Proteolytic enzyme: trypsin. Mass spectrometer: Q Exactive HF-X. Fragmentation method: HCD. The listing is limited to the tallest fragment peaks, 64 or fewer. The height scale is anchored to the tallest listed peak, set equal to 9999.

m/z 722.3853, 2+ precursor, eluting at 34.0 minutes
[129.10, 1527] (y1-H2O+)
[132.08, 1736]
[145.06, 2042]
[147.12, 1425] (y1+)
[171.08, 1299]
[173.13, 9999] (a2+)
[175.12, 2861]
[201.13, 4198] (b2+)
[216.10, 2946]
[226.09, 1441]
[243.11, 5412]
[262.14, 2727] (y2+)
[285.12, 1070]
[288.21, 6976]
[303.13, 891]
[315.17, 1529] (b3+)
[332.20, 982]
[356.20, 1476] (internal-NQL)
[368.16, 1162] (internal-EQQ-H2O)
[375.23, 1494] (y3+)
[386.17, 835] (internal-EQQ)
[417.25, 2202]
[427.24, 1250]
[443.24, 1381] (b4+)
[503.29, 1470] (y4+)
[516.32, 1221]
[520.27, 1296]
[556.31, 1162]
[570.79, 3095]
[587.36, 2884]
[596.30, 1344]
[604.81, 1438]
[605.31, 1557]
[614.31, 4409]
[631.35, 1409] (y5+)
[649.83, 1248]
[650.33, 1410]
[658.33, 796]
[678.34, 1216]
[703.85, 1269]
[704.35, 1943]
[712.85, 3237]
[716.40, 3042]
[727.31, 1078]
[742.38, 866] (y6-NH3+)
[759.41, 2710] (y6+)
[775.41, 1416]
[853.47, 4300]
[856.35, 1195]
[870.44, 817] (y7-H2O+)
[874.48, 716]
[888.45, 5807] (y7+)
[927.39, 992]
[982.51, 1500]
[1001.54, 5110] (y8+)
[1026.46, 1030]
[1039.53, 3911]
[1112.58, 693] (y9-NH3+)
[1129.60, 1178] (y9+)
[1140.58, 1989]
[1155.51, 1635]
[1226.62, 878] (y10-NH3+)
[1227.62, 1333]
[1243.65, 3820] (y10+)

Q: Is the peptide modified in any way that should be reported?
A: Yes. The peptide carries the following: deamidation on N11.

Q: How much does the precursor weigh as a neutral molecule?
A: From (m/z − 1.00728) × 2 we get 1442.756 Da.

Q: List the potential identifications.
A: TVNQLEQQQLN(deam)K (confidence 99%)

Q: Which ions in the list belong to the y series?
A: y1, y2, y3, y4, y5, y6, y7, y8, y9 and y10.

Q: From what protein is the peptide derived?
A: NodB homology domain-containing protein (CKN69_08305, A0A5F0MEI6, Carnobacterium divergens), residues 45 to 56.